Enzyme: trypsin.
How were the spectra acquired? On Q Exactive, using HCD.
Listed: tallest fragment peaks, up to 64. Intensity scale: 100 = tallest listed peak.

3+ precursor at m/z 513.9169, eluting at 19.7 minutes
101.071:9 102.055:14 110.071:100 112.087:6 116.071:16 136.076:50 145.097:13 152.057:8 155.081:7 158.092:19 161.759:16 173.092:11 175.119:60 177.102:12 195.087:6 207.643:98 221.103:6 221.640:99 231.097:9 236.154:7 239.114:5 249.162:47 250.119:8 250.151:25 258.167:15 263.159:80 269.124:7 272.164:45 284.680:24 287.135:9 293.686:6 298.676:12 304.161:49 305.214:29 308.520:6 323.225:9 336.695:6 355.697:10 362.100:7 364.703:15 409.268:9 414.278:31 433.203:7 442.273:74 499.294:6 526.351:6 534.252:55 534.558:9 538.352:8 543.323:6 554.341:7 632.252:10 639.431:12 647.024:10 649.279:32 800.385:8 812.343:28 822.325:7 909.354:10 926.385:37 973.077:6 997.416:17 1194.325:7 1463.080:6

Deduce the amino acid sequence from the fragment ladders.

The precursor's neutral mass is 1538.729 Da, given m/z 513.9169 and charge 3+.

The y series goes from the C-terminus, and its starting value is water plus a proton (19.018):
y1 175.119: +156.101 = R
y2 304.161: +129.042 = E
y3 433.203: +129.042 = E
y4 534.252: +101.049 = T
y5 649.279: +115.027 = D
y6 812.343: +163.064 = Y
y7 926.385: +114.042 = N
y8 997.416: +71.031 = A
From the last y ion to the whole peptide (MH+): 542.32 = a mass that would fit H + T, after taking off the terminal +304.21

b series from the N-terminal end, starting value H+ (1.007):
b1 442.273: +441.266 = H with the terminal +304.21
b2 543.323: +101.050 = T

The peptide that matches is [+304.2071]-HTANYDTEER, with a calculated mass of 1538.729 Da.

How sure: confident
Marked peaks:
- 175.119: y1 +R
- 304.161: y2 +E
- 433.203: y3 +E
- 534.252: y4 +T
- 649.279: y5 +D
- 812.343: y6 +Y
- 926.385: y7 +N
- 997.416: y8 +A
- 442.273: b1 +[+304.2071]-H
- 221.640: b1 2+
- 543.323: b2 +T
- 272.164: b2 2+
- 364.703: b4 2+ +AN
- 158.092: y1-NH3
- 287.135: y2-NH3
- 632.252: y5-NH3
- 909.354: y7-NH3
- 263.159: b2-H2O 2+
- 298.676: b3-H2O 2+
- 355.697: b4-H2O 2+
- 414.278: a1
- 145.097: internal-TA-CO
- 155.081: internal-TA-H2O
- 173.092: internal-TA
- 231.097: internal-TE
- 102.055: E immonium
- 110.071: H immonium
- 112.087: R-NH3 immonium
- 136.076: Y immonium
- 305.214: whole tag